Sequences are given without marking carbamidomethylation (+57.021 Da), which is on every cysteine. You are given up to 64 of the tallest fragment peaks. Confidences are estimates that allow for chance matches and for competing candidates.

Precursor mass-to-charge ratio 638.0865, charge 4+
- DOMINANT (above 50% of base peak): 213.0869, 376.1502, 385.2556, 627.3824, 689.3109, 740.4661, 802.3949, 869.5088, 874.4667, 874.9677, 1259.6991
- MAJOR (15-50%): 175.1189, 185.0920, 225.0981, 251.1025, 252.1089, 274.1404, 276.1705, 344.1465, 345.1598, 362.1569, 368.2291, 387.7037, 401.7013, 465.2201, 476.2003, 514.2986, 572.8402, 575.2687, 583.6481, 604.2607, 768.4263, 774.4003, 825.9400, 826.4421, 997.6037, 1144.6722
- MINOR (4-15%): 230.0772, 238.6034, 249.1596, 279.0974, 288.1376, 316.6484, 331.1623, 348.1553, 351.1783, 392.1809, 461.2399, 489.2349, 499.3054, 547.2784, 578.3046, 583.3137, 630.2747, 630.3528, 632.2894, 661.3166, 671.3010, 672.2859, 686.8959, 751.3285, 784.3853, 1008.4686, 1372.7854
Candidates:
  SHHNVGGLPDYIDFKEIIEPLR: 0.99
PTMs: none
Molecular formula: C116H177N31O34
Precursor mass error: +3.7 ppm
Explained intensity: 90%
Bonds covered: 19 of 21
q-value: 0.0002
Order not fixed by the main ion series: S1-H2, P20-L21
Assignments: y1+ = 175.1189, int. PD-CO = 185.0920, int. PD = 213.0869, b2+ = 225.0981, b4++ = 238.6034, int. DY-CO = 251.1025, int. HN = 252.1089, int. FK = 276.1705, int. DY = 279.0974, b5++ = 288.1376, b6++ = 316.6484, b3-H2O+ = 344.1465, b7++ = 345.1598, int. HNV = 351.1783, b3+ = 362.1569, y3-NH3+ = 368.2291, int. PDY = 376.1502, y3+ = 385.2556, int. DYI = 392.1809, b8++ = 401.7013, b4+ = 476.2003, int. LPDY = 489.2349, y8++ = 499.3054, y4+ = 514.2986, y9++ = 572.8402, b5+ = 575.2687, y14+++ = 583.3137, y14+++ M+1 = 583.6481, int. PDYID = 604.2607, y5+ = 627.3824, y10++ = 630.3528, b6+ = 632.2894, a7+ = 661.3166, b7-H2O+ = 671.3010, b7-NH3+ = 672.2859, y11++ = 686.8959, b7+ = 689.3109, y6+ = 740.4661, int. PDYIDF = 751.3285, y12++ = 768.4263, a8+ = 774.4003, b8-H2O+ = 784.3853, b8+ = 802.3949, y13++ = 825.9400, y13++ M+1 = 826.4421, y7+ = 869.5088, y14++ = 874.4667, y14++ M+1 = 874.9677, y8+ = 997.6037, y9+ = 1144.6722, y10+ = 1259.6991, y11+ = 1372.7854

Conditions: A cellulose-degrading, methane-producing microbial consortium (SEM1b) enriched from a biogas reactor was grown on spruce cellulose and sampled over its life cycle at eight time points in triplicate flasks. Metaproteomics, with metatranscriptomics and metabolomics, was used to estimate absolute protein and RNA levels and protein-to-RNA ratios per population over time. The sample: organism: SEM1b microbial consortium (Ruminiclostridium thermocellum, Coprothermobacter proteolyticus, Methanothermobacter thermautotrophicus and others); material: cells from culture; medium: spruce cellulose medium; time: 23 h. Proteins were digested with trypsin. Mass spectrometer: Q Exactive. Fragmentation method: HCD.